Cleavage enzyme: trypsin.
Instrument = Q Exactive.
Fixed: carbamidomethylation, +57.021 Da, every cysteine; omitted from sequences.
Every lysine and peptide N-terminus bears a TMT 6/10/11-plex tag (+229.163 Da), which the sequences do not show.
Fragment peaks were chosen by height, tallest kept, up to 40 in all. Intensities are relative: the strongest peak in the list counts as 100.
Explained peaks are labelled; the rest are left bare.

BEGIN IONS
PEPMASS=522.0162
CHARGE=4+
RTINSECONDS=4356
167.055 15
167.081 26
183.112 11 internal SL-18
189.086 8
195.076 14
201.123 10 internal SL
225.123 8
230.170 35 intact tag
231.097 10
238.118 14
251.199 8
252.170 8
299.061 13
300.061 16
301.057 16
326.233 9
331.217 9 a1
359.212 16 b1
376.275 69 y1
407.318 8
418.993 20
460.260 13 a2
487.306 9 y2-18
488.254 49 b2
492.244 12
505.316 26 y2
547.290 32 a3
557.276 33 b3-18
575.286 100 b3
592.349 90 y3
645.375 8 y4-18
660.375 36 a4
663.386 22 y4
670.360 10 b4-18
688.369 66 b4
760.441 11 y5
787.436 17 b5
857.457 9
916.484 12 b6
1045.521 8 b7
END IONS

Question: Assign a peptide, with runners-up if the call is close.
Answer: {"EESLVEELS(+79.97)PASEK": 0.99}

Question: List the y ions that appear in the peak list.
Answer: y1, y2, y3, y4 and y5.

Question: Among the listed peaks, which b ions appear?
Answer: b1, b2, b3, b4, b5, b6 and b7.